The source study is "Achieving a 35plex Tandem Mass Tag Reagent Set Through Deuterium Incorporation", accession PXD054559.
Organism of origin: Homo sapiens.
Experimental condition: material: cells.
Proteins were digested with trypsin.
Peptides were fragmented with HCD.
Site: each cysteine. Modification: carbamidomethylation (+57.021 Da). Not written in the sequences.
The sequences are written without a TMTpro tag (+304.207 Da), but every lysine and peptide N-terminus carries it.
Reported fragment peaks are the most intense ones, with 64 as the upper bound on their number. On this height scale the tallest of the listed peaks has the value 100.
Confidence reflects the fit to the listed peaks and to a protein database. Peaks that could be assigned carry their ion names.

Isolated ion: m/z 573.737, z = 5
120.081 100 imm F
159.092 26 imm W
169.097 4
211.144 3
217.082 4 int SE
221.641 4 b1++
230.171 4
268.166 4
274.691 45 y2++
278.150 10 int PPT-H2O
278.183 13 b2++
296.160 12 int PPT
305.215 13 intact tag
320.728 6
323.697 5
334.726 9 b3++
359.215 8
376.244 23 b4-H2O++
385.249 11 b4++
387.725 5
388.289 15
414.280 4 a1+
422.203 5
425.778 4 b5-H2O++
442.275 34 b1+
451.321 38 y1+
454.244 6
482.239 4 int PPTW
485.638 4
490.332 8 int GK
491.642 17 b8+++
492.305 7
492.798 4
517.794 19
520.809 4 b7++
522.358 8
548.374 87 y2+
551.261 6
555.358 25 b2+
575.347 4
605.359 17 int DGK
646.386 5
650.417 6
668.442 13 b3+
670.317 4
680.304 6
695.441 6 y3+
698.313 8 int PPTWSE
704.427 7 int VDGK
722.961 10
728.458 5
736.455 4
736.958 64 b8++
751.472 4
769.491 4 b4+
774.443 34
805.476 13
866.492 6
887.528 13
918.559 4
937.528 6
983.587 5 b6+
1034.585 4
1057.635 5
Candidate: HIITVDGKPPTWSEFPK 99%
Chemical formula: C116[13C]21H213N25[15N]6O34
Calculated monoisotopic mass: 2863.6418 Da
Intensity explained: 72%
From protein: Fatty acid CoA ligase Acsl3 (ACSL3, O95573)
Location: 233-249
Organism: Homo sapiens
Residues the ladder does not order: V5-D6, P9-E14